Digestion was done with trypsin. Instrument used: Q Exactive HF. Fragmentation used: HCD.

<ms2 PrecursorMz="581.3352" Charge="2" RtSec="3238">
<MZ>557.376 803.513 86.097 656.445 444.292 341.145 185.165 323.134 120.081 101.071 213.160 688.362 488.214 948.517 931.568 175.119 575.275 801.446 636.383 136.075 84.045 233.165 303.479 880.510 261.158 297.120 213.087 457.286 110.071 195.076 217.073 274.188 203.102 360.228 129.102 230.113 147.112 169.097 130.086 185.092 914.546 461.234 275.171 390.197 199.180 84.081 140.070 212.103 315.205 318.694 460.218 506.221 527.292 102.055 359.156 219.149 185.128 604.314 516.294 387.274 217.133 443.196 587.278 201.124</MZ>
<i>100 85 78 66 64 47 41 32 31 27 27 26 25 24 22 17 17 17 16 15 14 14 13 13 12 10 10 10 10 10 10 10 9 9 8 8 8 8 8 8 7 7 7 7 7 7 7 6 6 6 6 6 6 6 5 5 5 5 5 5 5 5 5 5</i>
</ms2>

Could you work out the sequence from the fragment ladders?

From precursor m/z 581.3352 and charge 2+, the neutral mass comes to 1160.656 Da.

y series, C-terminal end first, starting from the mass of water plus a proton (19.018):
y1 175.119: +156.101 = R
y2 274.188: +99.069 = V
y3 387.274: +113.086 = L/I
y4 444.292: +57.018 = G
y5 557.376: +113.084 = L/I
y6 656.445: +99.069 = V
y7 803.513: +147.068 = F
y8 931.568: +128.055 = Q
Last y ion to MH+: 230.10 = tentatively E + T, or M + V, order unknown

b ladder, read from the N-terminal end, beginning with a proton (1.007):
b(n) 359.156: +358.149 = unidentified residues
b(n) 506.221: +147.065 = F

Putting the steps together: <gap 230.10>QFVLGLVR. This is not a full sequence. Read L as L or I.

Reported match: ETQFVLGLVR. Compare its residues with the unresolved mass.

230.10: ET, 230.090 by calculation
Peptide mass: 1160.655 Da (calculated).

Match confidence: 0.99
Peaks accounted for:
ion	m/z
imm E-H2O	84.05
imm L/I	86.10
imm Q	101.07
a1+	102.06
imm F	120.08
y1+	175.12
int VL-CO	185.17
a2+	203.10
int TQ-H2O	212.10
b2-H2O+	213.09
int VL	213.16
int TQ	230.11
y2+	274.19
b3-H2O+	341.15
b3+	359.16
int FVL	360.23
y3+	387.27
y4+	444.29
b4-H2O+	488.21
b4+	506.22
y5+	557.38
b5-H2O+	587.28
y6+	656.45
y7+	803.51
y8-NH3+	914.55
y8+	931.57